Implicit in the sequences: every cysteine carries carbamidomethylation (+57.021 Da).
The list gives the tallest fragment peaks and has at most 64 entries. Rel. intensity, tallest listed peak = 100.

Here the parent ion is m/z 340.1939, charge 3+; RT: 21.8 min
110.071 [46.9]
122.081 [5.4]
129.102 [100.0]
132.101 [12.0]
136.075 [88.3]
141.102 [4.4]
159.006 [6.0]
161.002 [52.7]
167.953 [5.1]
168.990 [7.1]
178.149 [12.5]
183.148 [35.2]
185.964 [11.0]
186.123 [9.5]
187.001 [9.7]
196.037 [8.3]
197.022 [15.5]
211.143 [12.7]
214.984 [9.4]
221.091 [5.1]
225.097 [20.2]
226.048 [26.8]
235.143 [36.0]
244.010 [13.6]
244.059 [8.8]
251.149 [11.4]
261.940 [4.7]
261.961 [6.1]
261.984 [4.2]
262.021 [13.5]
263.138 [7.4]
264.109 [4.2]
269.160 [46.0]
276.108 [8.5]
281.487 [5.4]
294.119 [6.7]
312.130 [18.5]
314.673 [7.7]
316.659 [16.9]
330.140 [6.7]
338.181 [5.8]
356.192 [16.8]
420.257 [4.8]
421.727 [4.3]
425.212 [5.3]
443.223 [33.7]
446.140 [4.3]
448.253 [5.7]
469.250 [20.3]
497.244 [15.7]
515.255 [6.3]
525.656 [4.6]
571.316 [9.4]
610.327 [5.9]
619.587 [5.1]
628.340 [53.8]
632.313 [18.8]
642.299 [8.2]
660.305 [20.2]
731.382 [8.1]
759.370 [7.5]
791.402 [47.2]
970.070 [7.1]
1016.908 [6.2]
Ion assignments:
- y1, 132.101
- y2, 269.160
- y3, 356.192
- y4, 443.223
- y5, 571.316
- y6, 628.340
- y6++, 314.673
- y7, 791.402
- b4, 448.253
- y2-H2O, 251.149
- y3-H2O, 338.181
- y4-H2O, 425.212
- y6-H2O, 610.327
- b2-NH3, 211.143
- a4, 420.257
- SSH-H2O internal, 294.119
- SSH internal, 312.130
- immonium H, 110.071
- immonium Y, 136.075
Likeliest peptide: KVYGKSSHL [near certain]
Elemental formula: C46H75N13O13
Calculated monoisotopic mass: 1017.5607 Da
Mass error: -0.8 ppm
Explained intensity: 42%
Cleavages seen: 7 of 8
Observed mass: 1017.560 Da

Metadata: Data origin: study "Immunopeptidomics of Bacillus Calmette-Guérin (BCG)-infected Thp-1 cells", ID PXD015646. Sample details: organism: Homo sapiens infected with Mycobacterium bovis BCG; strain: THP-1; material: macrophage-like cells (PMA-differentiated); treatment: infection with BCG-GFP; extract: HLA class I-bound peptides (W6/32 immunoprecipitation); fraction: pooled odd HPLC fractions. No digest: the peptides were measured without adding a protease. These spectra were measured on Orbitrap Fusion Lumos.